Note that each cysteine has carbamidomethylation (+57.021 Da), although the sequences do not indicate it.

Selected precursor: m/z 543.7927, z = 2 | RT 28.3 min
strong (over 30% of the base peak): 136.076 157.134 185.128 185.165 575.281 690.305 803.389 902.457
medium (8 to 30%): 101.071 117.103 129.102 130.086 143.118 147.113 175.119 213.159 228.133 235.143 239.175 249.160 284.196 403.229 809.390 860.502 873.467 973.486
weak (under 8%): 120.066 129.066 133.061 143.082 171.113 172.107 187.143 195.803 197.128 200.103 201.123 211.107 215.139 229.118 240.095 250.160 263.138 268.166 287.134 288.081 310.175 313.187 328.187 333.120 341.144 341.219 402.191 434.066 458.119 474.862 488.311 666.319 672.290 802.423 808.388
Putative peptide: LAVIDGDVER
Confidence: 99%
Modified residues: none | Elemental formula: C46H79N13O17 | Theoretical neutral mass: 1085.5717 Da | Error: -0.8 ppm | Bond coverage: 7 of 9 | Precursor neutral mass: 1085.571 Da | Order not shown by the fragments: G6-D7, V8-E9
Fragment annotation:
m/z 175.12: y1
m/z 403.23: y3
m/z 575.28: y5
m/z 690.31: y6
m/z 803.39: y7
m/z 902.46: y8
m/z 973.49: y9
m/z 185.13: b2
m/z 284.20: b3
m/z 287.13: y2-NH3
m/z 672.29: y6-H2O
m/z 157.13: a2
m/z 143.12: int. AV-CO
m/z 171.11: int. AV
m/z 185.17: int. VI-CO
m/z 201.12: int. ID-CO
m/z 213.16: int. VI
m/z 229.12: int. ID
m/z 288.08: int. DGD
m/z 328.19: int. VID

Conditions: Digested with trypsin. Peptides were fragmented with HCD and the spectra were recorded on Q Exactive HF.